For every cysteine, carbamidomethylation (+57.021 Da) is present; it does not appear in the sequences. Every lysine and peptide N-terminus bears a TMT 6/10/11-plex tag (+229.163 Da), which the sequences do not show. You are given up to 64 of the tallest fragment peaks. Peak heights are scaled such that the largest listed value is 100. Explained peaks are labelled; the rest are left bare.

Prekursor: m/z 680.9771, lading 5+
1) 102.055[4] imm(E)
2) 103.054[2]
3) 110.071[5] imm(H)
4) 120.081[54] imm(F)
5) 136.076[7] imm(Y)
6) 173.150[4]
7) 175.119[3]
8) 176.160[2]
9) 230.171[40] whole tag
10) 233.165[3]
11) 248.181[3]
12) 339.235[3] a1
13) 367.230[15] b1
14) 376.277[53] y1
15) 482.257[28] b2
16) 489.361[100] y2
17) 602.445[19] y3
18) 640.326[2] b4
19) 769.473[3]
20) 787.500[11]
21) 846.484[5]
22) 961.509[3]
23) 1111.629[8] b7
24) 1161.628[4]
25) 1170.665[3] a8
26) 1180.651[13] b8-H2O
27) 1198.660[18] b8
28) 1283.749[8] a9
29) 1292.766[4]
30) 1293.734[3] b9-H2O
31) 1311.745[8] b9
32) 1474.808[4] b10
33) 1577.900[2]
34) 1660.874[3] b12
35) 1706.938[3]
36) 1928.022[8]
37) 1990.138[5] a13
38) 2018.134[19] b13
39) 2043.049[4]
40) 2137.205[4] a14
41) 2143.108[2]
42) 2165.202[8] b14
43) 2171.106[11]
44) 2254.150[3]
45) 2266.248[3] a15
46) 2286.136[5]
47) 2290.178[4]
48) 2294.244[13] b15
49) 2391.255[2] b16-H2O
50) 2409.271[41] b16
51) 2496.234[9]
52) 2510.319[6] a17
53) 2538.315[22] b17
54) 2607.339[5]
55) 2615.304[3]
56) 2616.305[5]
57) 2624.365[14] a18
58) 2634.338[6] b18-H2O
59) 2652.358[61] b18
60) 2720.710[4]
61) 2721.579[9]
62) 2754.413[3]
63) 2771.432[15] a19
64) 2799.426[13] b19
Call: HN(+0.98)GTGGKSIYGEKFEDENFILK (99%)
Mods: deamidation on N2
Chemical formula: C143[13C]16H246N32[15N]4O45
Error: +0.2 ppm
Share of listed intensity explained: 83%
Backbone bonds with an ion: 17 of 21
Protein: Peptidyl-prolyl cis-trans isomerase A (PPIA, P62937)
Residues: 70-91
Precursor neutral mass: 3399.849 Da

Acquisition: The material is from Homo sapiens. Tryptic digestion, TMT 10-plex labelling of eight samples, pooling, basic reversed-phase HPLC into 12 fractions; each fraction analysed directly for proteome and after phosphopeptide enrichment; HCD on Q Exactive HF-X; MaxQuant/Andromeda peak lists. Experimental condition: strain: iPSC line with NKX2-1 GFP and SFTPC tdTomato reporters; material: iPSC-derived alveolar epithelial type 2 cells; genotype: doxycycline-inducible KRAS G12D in AAVS1; extract: whole proteome; tmt mix: doxycycline vs vehicle. Peptides were produced with trypsin as the protease. MS/MS acquired on Q Exactive HF-X. Processing: isotope clusters collapsed and converted to charge 1; other peaks left as measured.